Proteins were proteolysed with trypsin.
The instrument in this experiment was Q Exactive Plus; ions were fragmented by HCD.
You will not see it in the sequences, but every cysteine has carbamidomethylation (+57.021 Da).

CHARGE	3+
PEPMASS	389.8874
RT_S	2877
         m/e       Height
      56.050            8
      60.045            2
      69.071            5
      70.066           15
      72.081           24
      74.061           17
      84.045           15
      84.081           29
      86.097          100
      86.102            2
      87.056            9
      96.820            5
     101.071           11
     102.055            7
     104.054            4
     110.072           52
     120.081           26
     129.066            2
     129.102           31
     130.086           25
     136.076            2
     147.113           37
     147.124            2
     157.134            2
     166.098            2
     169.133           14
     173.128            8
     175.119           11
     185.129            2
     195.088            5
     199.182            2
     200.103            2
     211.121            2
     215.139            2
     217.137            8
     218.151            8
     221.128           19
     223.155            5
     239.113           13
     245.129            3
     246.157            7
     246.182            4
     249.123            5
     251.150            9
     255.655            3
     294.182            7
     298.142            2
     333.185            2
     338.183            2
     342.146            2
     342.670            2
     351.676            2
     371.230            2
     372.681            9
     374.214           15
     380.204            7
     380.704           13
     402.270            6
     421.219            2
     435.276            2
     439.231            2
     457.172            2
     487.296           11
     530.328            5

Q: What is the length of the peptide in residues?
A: 10 residues.

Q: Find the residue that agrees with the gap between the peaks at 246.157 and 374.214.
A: The interval measures 128.057 and matches glutamine (Q), residue mass 128.059.

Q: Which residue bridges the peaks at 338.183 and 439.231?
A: The peaks are 101.048 apart, matching threonine (T) with residue mass 101.048.

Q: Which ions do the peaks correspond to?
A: imm S (60.05), imm T (74.06), imm E-H2O (84.05), imm L/I (86.10), imm Q (101.07), imm E (102.06), imm H (110.07), y1 (175.12), a2 (223.16), y2 (246.16), b2 (251.15), b3 (338.18), y3 (374.21), b4-H2O (421.22), b4 (439.23), y4 (487.30)

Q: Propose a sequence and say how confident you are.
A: HLSTEIIQAR
Estimated confidence: 0.99